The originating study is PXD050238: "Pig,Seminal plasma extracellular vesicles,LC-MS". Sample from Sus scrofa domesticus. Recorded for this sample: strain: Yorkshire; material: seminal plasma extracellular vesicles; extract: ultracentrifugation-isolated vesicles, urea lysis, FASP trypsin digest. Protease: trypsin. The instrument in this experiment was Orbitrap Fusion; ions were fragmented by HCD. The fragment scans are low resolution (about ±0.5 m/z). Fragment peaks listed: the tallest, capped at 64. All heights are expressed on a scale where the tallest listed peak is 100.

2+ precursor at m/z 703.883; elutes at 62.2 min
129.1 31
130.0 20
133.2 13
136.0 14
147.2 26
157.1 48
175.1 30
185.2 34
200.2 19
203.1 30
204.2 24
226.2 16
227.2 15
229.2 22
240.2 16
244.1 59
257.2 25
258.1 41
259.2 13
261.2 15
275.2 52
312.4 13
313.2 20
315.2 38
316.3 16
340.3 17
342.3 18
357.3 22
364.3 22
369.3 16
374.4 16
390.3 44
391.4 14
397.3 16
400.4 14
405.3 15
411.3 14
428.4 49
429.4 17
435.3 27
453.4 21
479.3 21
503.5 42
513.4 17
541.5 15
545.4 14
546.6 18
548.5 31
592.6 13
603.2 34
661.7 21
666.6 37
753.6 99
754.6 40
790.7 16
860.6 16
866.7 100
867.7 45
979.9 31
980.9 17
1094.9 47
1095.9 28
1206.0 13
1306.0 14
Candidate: LAQN[Deamidated]ILSYLDQK (0.99)
Intensity explained: 52%
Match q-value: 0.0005
Organism: Sus scrofa
Order not fixed by the main ion series: L1-A2
Peak identities: 136.0 -> Imm-Y, 147.2 -> y1, 157.1 -> a2, 185.2 -> b2, 257.2 -> y2-H2O, 275.2 -> y2, 313.2 -> b3, 390.3 -> y3, 391.4 -> y3 isotope, 400.4 -> a4, 411.3 -> b4-NH3, 428.4 -> b4, 429.4 -> b4 isotope, 503.5 -> y4, 513.4 -> a5, 541.5 -> b5, 666.6 -> y5, 753.6 -> y6, 754.6 -> y6 isotope, 866.7 -> y7, 867.7 -> y7 isotope, 979.9 -> y8, 980.9 -> y8 isotope, 1094.9 -> y9, 1095.9 -> y9 isotope